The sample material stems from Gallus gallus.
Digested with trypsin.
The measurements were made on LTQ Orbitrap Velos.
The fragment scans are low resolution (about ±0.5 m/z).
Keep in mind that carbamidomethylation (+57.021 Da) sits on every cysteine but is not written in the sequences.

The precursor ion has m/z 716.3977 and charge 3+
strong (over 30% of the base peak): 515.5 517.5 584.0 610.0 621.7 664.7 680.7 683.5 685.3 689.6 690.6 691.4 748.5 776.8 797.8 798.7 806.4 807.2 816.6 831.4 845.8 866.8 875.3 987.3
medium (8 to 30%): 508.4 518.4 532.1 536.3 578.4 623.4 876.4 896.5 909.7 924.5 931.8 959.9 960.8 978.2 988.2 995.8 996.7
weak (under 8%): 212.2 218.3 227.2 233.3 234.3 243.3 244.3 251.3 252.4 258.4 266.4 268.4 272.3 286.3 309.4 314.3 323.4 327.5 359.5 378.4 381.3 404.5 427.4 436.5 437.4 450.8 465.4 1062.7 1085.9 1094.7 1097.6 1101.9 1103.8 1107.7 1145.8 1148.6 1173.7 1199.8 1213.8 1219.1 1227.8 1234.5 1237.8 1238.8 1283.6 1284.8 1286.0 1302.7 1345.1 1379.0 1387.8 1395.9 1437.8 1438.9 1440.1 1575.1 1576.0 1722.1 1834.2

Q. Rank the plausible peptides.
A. {"VGELHGNLSQAQRLEALRR": "99%"}

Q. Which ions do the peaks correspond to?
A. 286.3 is b3; 381.3 is b4-H2O; 508.4 is a5; 515.5 is y4; 532.1 is y14-H2O(3+); 536.3 is b5; 584.0 is y15(3+); 621.7 is y16(3+); 664.7 is y11(2+) or y17(3+); 683.5 is y18(3+); 806.4 is y14(2+); 875.3 is y15(2+); 896.5 is y7-NH3; 931.8 is y16(2+); 978.2 is b18-H2O(2+); 987.3 is b18(2+); 995.8 is y17(2+); 1094.7 is y9-H2O; 1234.5 is b12

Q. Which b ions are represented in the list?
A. b3, b5, b12 and b18.

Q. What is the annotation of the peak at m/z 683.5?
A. At m/z 683.5: y18(3+), corresponding to the last 18 residues (GELHGNLSQAQRLEALRR), charge 3+.